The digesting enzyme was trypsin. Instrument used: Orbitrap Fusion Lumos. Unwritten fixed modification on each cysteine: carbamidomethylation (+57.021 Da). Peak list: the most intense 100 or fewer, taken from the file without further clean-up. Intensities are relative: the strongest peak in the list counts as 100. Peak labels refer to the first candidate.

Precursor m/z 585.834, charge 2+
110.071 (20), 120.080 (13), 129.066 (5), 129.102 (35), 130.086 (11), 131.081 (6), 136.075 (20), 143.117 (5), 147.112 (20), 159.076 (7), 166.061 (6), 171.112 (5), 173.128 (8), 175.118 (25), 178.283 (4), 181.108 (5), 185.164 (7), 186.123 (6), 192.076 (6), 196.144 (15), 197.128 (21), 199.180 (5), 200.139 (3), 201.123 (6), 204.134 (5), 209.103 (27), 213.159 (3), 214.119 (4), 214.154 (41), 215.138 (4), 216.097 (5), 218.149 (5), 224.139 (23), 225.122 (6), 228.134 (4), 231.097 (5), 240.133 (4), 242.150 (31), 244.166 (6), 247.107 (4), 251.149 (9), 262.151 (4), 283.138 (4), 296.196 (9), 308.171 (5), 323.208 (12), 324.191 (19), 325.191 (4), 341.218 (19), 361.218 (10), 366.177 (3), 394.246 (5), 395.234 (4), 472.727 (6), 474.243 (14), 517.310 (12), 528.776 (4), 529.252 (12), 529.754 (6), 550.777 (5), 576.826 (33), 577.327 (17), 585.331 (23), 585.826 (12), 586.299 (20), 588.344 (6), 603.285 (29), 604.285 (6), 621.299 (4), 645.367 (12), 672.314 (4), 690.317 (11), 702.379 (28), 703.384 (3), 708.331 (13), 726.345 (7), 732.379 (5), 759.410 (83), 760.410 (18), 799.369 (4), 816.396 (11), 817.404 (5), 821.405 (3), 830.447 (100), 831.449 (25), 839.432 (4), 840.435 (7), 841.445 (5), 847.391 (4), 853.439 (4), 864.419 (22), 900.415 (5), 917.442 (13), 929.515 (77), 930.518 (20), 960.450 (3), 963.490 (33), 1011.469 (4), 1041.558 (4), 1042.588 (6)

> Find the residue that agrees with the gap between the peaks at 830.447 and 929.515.
For a gap of 99.068, the match is valine (V), with residue mass 99.068.

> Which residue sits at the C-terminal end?
R = arginine.

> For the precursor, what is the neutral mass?
With 1.00728 as the proton mass, (m/z − 1.00728) × 2 = 1169.653 Da.

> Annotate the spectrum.
129.066 = int(AG), 143.117 = int(VA-CO), 171.112 = int(VA), 175.118 = y1, 185.164 = int(LV-CO), 213.159 = int(LV), 214.154 = a2, 224.139 = b2-H2O, 225.122 = b2-NH3, 228.134 = int(VAG), 242.150 = b2, 262.151 = y2, 323.208 = b3-H2O, 324.191 = b3-NH3, 325.191 = b3-NH3 isotope, 341.218 = b3, 361.218 = y3, 394.246 = b4-H2O, 517.310 = y5, 576.826 = p-H2O++, 577.327 = p-H2O++ isotope, 588.344 = y6, 645.367 = y7, 759.410 = y9, 760.410 = y9 isotope, 830.447 = y10, 831.449 = y10 isotope, 929.515 = y11, 930.518 = y11 isotope

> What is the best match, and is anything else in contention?
QLVAGGGAGVVSR, 99%
Further peaks fit a co-eluting peptide: IHDATTSITNVENANR, charge 3, m/z 585.96; its peaks: 251.149 = b2, 366.177 = b3, 474.243 = y4, 603.285 = y5, 726.345 = b7, 816.396 = y7, 917.442 = y8